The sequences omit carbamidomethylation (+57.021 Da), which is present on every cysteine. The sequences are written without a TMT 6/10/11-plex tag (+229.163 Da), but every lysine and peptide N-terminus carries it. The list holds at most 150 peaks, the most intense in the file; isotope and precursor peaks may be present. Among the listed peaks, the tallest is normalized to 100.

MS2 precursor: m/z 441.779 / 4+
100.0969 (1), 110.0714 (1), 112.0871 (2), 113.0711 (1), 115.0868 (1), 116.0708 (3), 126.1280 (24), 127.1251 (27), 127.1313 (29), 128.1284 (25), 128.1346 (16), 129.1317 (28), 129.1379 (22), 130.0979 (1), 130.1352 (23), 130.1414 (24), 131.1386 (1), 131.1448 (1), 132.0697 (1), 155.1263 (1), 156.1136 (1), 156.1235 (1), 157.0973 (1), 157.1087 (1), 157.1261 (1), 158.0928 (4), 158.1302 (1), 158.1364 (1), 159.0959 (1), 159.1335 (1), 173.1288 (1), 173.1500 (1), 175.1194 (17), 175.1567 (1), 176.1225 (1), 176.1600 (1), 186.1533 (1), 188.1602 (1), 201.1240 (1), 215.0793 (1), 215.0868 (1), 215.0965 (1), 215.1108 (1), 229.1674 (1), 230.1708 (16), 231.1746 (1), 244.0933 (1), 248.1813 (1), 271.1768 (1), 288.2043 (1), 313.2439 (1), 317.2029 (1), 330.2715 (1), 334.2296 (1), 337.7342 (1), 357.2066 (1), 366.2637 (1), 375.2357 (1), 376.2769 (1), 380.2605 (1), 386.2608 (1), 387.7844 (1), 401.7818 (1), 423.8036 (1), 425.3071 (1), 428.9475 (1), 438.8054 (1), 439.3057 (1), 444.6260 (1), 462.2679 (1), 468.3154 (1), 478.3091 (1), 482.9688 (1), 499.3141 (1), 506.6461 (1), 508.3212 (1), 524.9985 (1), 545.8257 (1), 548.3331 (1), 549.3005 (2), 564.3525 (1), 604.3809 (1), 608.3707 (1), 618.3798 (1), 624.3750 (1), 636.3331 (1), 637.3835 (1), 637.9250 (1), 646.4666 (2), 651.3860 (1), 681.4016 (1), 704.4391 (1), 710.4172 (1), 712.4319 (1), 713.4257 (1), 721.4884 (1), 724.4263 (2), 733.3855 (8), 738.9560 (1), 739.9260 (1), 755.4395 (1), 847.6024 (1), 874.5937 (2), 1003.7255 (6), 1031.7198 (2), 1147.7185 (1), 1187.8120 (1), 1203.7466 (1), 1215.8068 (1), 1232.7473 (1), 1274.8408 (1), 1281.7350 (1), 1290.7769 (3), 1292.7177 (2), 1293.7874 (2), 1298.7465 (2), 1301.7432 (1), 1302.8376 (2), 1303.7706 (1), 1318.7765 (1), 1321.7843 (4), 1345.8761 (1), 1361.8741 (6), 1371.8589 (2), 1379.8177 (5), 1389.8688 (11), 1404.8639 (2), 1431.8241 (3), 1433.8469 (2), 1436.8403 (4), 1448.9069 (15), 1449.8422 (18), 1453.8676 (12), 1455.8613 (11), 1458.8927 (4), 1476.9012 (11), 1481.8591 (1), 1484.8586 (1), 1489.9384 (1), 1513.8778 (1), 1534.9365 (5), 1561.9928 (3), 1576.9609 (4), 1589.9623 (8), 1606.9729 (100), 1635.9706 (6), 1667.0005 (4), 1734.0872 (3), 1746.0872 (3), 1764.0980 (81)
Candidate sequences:
  SKKPSSSSLR (prob. 99%)
Theoretical neutral mass: 1763.0874 Da; Share of listed intensity explained: 62%; Bond coverage: 9 of 9; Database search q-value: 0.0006; Measured neutral mass: 1763.087 Da
Identified fragments: precursor 1764.0980; tag reporter 127.1313; tag reporter 129.1317; tag reporter 127.1251; tag reporter 128.1284; tag reporter 130.1414; tag reporter 126.1280; tag reporter 130.1352; tag reporter 129.1379; y1 175.1194; tag reporter 128.1346; intact tag 230.1708; a8 1448.9069; b7 1389.8688; b8 1476.9012; y7 733.3855; a7 1361.8741; a3 1003.7255; b8-H2O 1458.8927; y1-NH3 158.0928; b3 1031.7198; b7-H2O 1371.8589; R-NH3 immonium 112.0871; b6 1302.8376; a2 646.4666; y5 549.3005; y6 636.3331; y8++ 545.8257; y2 288.2043; a6 1274.8408; intact tag isotope 231.1746; b2++ 337.7342; tag reporter 131.1386; tag reporter 131.1448; b1 317.2029; b8++ 738.9560; y2-NH3 271.1768; b5 1215.8068; y3 375.2357; y1-H2O 157.1087; a5 1187.8120; y4 462.2679; y1 isotope 176.1225; y1-NH3 isotope 159.0959

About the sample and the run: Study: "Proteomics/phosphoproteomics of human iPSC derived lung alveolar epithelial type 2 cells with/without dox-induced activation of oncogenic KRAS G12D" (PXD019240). This one is from Homo sapiens. The sample: strain: iPSC line with NKX2-1 GFP and SFTPC tdTomato reporters; material: iPSC-derived alveolar epithelial type 2 cells; genotype: doxycycline-inducible KRAS G12D in AAVS1; extract: whole proteome; tmt mix: doxycycline vs vehicle. Digestion of the proteins employed trypsin. Which instrument? Q Exactive HF-X. Peaks come from MaxQuant's processed lists, in which most multiply charged fragments are given as 1+.